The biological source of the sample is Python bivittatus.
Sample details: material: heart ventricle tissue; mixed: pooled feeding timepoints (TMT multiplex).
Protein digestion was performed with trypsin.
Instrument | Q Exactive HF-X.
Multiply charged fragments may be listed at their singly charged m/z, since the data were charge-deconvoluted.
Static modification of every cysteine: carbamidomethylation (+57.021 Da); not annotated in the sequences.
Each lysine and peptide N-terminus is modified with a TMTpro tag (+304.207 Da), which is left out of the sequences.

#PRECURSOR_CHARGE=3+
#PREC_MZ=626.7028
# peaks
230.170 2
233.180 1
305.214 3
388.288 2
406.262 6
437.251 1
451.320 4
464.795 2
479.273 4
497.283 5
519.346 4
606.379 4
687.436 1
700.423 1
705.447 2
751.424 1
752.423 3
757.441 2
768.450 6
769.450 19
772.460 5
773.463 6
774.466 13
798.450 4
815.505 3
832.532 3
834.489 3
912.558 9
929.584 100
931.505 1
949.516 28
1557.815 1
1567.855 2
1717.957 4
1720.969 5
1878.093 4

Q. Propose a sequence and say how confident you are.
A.
* TLSVEDPPQRK (99%)

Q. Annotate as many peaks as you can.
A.
305.214,cleaved tag
406.262,b1
451.320,y1
479.273,internal PPQR
519.346,b2
606.379,b3
687.436,b4-H2O
705.447,b4
815.505,y4-NH3
832.532,y4
834.489,b5
912.558,y5-NH3
929.584,y5
931.505,b6-H2O
949.516,b6
1878.093,p